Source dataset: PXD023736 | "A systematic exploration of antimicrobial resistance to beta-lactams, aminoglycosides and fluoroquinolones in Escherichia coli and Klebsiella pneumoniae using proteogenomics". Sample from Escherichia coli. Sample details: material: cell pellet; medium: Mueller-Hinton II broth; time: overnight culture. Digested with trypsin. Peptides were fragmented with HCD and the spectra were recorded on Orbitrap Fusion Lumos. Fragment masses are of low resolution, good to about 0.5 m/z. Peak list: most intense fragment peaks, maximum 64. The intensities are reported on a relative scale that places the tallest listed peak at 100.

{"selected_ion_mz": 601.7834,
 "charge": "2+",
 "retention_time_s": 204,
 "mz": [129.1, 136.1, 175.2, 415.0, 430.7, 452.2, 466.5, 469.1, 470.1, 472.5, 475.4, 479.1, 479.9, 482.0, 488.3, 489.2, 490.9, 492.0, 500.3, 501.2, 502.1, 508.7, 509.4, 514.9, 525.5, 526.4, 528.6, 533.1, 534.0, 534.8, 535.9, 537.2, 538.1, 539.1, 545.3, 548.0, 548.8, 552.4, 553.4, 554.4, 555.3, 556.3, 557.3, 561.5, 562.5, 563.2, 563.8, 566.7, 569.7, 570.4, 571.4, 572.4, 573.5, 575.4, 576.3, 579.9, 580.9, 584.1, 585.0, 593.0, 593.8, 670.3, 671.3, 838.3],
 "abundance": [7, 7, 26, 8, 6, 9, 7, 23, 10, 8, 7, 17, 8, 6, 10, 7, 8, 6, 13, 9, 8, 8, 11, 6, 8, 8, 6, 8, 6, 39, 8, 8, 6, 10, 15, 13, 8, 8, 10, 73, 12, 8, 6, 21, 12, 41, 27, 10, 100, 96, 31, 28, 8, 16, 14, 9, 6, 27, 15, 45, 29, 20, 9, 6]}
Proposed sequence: RM[Oxidation]NDTPPAER
Probability correct: 98%
Next best: n/a
Modifications: oxidation on M2 | Elemental formula: C47H79N17O18S | Monoisotopic mass: 1201.5510 Da | Mass error: +1.1 ppm | Share of listed intensity explained: 21% | Backbone bonds with an ion: 3 of 9 | Protein: Maltose/maltodextrin import ATP-binding protein MalK (malK, P68188)
Peaks accounted for: 175.2 = y1+ | 569.7 = y5+ | 670.3 = y6+ | 533.1 = b4+ | 552.4 = y5-NH3+ | 129.1 = a1+ | 593.0 = p-H2O++ | 671.3 = y6+ isotope